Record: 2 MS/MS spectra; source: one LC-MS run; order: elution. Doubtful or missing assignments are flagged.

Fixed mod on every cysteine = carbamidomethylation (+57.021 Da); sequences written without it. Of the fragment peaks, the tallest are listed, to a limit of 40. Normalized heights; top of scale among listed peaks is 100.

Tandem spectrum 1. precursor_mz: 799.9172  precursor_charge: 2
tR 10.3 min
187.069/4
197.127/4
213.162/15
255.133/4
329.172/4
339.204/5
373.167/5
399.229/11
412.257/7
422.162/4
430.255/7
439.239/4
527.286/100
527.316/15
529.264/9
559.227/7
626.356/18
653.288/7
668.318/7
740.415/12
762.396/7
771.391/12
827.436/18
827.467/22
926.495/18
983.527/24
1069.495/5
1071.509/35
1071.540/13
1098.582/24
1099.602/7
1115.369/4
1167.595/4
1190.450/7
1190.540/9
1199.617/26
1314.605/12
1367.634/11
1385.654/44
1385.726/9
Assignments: none
Candidate sequences: no reliable match

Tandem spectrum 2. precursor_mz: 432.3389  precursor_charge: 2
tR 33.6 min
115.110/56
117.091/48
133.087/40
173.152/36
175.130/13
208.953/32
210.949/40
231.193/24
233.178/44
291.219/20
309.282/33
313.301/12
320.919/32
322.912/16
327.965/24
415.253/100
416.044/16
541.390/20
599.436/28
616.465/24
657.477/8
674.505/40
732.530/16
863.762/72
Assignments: none
Candidate sequences: unidentified

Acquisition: In terms of species, the sample is from Pseudomonas syringae. Recorded for this sample: material: culture supernatant (secretome); medium: hrp-inducing minimal medium (HIM). The protease here was trypsin. The instrument used was TripleTOF 5600.